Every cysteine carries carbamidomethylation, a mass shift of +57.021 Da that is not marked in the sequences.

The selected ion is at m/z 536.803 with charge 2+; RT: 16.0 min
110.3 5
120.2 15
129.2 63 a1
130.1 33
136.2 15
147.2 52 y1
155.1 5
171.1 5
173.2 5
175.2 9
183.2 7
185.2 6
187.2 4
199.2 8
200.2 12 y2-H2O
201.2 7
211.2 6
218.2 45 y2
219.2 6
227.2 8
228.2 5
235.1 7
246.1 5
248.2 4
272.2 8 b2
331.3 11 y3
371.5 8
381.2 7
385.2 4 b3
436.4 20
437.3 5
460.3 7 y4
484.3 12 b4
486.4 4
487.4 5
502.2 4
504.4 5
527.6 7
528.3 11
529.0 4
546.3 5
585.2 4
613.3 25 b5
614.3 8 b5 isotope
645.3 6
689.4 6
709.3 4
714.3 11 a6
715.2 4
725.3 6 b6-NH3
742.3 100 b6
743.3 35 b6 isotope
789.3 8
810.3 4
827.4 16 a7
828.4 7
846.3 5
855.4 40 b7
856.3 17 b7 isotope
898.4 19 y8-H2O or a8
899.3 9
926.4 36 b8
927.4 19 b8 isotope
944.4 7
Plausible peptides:
1) RDLVEEIAK (0.99)
Modified residues: none
Formula: C46H81N13O16
Share of listed intensity explained: 63%
Cleavages seen: 7 of 8
Taxon: Drosophila melanogaster
Neutral mass: 1071.591 Da

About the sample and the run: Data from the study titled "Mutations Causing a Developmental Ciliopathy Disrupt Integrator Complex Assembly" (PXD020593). The study's record names Drosophila melanogaster and Homo sapiens. The protein sample was treated with trypsin for digestion. Measured on Orbitrap Fusion. Fragment tolerance: 0.5 m/z.